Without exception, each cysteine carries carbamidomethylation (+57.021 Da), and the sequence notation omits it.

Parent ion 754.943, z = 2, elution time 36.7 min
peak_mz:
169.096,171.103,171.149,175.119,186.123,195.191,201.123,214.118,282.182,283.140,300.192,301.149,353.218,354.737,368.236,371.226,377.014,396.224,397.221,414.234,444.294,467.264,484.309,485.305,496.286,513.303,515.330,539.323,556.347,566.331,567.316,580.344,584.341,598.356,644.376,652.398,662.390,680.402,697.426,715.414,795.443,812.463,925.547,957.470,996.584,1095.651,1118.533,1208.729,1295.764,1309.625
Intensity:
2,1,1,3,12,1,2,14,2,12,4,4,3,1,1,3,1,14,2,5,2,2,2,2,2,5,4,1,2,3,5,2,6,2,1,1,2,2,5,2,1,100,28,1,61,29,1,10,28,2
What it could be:
  NVSLVALPAEAGIVR | confident
Chemical formula: C67H117N19O20
Explained intensity: 94%
Bond coverage: 11 of 14
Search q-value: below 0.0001
Protein's organism: Ferrimicrobium acidiphilum
Observed mass: 1507.871 Da
Fragment assignments:
169.096: internal PA
175.119: y1
186.123: a2
201.123: internal SL
214.118: b2
282.182: internal ALP
283.140: b3-H2O
300.192: internal VSL
301.149: b3
353.218: internal ALPA
371.226: internal SLVA
396.224: b4-H2O
414.234: b4
444.294: y4
485.305: a5
513.303: b5
515.330: y5
539.323: y11-H2O++
556.347: a6
566.331: b6-H2O
567.316: b6-NH3
584.341: b6
644.376: y6
680.402: b7-NH3
697.426: b7
715.414: y7
795.443: y8-NH3
812.463: y8
925.547: y9
996.584: y10
1095.651: y11
1208.729: y12
1295.764: y13

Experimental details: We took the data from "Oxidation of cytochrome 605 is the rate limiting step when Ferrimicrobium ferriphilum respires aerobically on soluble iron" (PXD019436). Organism: Ferrimicrobium acidiphilum DSM 19497. Recorded for this sample: strain: DSM 19497; material: cells. The digestion used trypsin. Note that the data were acquired on Orbitrap Fusion with HCD fragmentation.